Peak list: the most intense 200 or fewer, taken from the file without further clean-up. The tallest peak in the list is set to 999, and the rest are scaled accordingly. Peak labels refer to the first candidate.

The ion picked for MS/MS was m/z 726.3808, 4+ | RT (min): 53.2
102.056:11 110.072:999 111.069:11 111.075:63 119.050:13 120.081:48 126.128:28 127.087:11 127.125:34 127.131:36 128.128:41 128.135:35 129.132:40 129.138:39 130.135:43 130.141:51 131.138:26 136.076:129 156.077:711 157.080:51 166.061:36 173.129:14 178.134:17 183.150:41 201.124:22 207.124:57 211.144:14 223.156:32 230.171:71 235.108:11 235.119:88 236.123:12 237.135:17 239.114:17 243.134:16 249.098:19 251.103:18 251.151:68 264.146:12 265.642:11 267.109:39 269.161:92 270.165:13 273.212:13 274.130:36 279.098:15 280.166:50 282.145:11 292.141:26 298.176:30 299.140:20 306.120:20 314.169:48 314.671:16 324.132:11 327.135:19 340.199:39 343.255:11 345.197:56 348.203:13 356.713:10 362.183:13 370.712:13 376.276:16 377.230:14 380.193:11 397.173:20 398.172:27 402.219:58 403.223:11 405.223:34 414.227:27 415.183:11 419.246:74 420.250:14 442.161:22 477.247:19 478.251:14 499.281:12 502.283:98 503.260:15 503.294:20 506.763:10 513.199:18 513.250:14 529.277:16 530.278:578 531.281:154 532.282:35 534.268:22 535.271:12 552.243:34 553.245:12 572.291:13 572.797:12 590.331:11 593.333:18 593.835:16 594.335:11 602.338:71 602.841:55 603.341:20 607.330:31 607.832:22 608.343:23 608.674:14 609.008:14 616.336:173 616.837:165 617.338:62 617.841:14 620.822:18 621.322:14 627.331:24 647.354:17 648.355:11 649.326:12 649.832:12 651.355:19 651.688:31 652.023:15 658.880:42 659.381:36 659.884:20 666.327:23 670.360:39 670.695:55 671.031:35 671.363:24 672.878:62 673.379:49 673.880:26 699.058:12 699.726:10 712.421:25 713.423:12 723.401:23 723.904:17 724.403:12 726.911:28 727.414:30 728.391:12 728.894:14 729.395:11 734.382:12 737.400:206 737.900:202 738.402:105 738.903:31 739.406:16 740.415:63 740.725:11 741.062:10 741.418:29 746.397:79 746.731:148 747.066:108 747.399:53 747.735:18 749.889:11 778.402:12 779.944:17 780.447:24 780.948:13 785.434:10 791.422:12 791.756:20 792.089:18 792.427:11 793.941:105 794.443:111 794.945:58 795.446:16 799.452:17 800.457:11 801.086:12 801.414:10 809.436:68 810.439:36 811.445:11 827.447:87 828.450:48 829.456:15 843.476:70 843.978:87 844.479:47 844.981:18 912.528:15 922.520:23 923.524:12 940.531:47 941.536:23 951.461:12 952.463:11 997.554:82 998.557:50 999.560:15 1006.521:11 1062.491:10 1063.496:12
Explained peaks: 156.077 y1+; 269.161 y2+; 340.199 y3+; 503.260 y4+; 666.327 y5+; 951.461 y8+; 477.247 y12+++; 345.197 b1+; 402.219 b2+; 530.278 b3+; 627.331 b4+; 740.415 b5+; 827.447 b6+; 940.531 b7+; 997.554 b8+; 616.336 b10++; 672.878 b11++; 737.400 b12++; 793.941 b13++; 843.476 b14++; 608.343 b15+++; 651.355 b16+++; 670.360 b17+++; 746.397 b19+++; 251.151 y2-H2O+; 1062.491 y9-H2O+; 513.250 b3-NH3+; 809.436 b6-H2O+; 922.520 b7-H2O+; 607.330 b10-H2O++; 728.391 b12-H2O++; 785.434 b13-NH3++; 502.283 a3+; 712.421 a5+; 799.452 a6+; 173.129 internal-LS-CO; 183.150 internal-PL-CO; 201.124 internal-LS; 207.124 internal-PH-CO; 211.144 internal-PL; 235.108 internal-YA; 235.119 internal-PH; 237.135 internal-VH; 239.114 internal-HE-CO; 243.134 internal-IE; 249.098 internal-HE-H2O; 251.103 internal-DY-CO; 267.109 internal-HE; 279.098 internal-DY; 280.166 internal-PLS-H2O; 292.141 internal-GPH; 298.176 internal-PLS; 299.140 internal-YY-CO; 306.120 internal-HEG-H2O; 324.132 internal-HEG; 327.135 internal-YY; 348.203 internal-PHI; 362.183 internal-HIE-H2O; 380.193 internal-HIE; 398.172 internal-YYA; 405.223 internal-LGPH; 415.183 internal-EGLD; 442.161 internal-DYY; 513.199 internal-DYYA; 590.331 internal-PHIEI; 102.056 imm(E); 110.072 imm(H); 136.076 imm(Y); 230.171 whole tag; 126.128 tag reporter; 127.125 tag reporter; 127.131 tag reporter; 128.128 tag reporter; 128.135 tag reporter; 129.132 tag reporter; 129.138 tag reporter; 130.135 tag reporter; 130.141 tag reporter; 131.138 tag reporter; 111.075 imm(H) isotope; 157.080 y1+ isotope; 236.123 internal-PH isotope; 270.165 y2+ isotope; 403.223 b2+ isotope; 531.281 b3+ isotope; 532.282 b3+ 2nd isotope; 607.832 b10-H2O++ isotope; 608.674 b15+++ isotope; 609.008 b15+++ 2nd isotope; 616.837 b10++ isotope; 617.338 b10++ 2nd isotope; 617.841 b10++ 3rd isotope; 651.688 b16+++ isotope; 652.023 b16+++ 2nd isotope; 670.695 b17+++ isotope; 671.031 b17+++ 2nd isotope; 671.363 b17+++ 3rd isotope; 673.379 b11++ isotope; 673.880 b11++ 2nd isotope; 713.423 a5+ isotope; 728.894 b12-H2O++ isotope; 729.395 b12-H2O++ 2nd isotope; 737.900 b12++ isotope; 738.402 b12++ 2nd isotope; 738.903 b12++ 3rd isotope; 741.418 b5+ isotope; 746.731 b19+++ isotope; 747.066 b19+++ 2nd isotope; 747.399 b19+++ 3rd isotope; 794.443 b13++ isotope; 794.945 b13++ 2nd isotope; 795.446 b13++ 3rd isotope; 800.457 a6+ isotope; 810.439 b6-H2O+ isotope; 811.445 b6-H2O+ 2nd isotope; 828.450 b6+ isotope; 829.456 b6+ 2nd isotope; 843.978 b14++ isotope; 844.479 b14++ 2nd isotope; 844.981 b14++ 3rd isotope; 923.524 b7-H2O+ isotope; 941.536 b7+ isotope; 952.463 y8+ isotope; 998.557 b8+ isotope; 999.560 b8+ 2nd isotope; 1063.496 y9-H2O+ isotope
What it could be:
  [TMT6plex]-DGQPLSLGPHIEIVHEGLDYYALH: 99%
Molecular formula: C130[13C]4H201N32[15N]O39
Calculated mass: 2901.4864 Da
Share of listed intensity explained: 84%
Bonds covered: 21 of 23
Measured neutral mass: 2901.494 Da

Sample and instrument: Organism of origin: Mus musculus. Experimental condition: strain: C57BL/6 background; material: tibialis anterior muscle; health: mixed: healthy and Duchenne muscular dystrophy models; time: 16 weeks of age; multiplexed genotypes: wild type, mdx, mdx52 (3 mice each); fraction: IEF fraction 55. Proteins were cut into peptides with trypsin. Fragment spectra were generated by HCD and measured on Q Exactive.